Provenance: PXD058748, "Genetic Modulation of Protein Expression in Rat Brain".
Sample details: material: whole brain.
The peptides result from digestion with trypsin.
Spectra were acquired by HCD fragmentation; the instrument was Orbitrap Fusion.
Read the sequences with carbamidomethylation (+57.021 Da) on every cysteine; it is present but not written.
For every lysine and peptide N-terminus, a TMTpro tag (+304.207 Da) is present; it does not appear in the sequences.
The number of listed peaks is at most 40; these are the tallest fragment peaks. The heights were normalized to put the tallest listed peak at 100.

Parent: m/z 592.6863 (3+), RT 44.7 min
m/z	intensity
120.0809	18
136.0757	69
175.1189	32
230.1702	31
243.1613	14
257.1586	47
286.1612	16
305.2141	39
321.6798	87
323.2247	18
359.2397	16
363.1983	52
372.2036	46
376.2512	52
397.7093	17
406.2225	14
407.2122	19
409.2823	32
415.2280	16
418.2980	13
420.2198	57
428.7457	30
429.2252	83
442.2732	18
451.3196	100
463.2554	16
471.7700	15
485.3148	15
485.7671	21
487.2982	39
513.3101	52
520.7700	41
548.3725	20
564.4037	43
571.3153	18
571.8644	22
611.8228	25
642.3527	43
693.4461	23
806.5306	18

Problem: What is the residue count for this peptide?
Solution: Residues: 10.

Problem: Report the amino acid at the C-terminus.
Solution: That is lysine (K).

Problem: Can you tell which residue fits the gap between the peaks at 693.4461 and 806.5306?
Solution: Observed 113.0845, residue mass 113.0841, matched to leucine or isoleucine (L/I).

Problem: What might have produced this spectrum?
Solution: {"AHETNILEIK": "99%"}

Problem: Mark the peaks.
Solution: 451.3196 [y1] | 321.6798 [b3++] | 429.2252 [b5++] | 420.2198 [b5-H2O++] | 513.3101 [b2] | 363.1983 [b4-H2O++] | 376.2512 [b1] | 257.1586 [b2++] | 372.2036 [b4++] | 642.3527 [b3] | 564.4037 [y2] | 305.2141 [tag ion] | 693.4461 [y3] | 485.7671 [b6++] | 806.5306 [y4] | 485.3148 [a2]

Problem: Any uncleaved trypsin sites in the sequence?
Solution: No site was missed.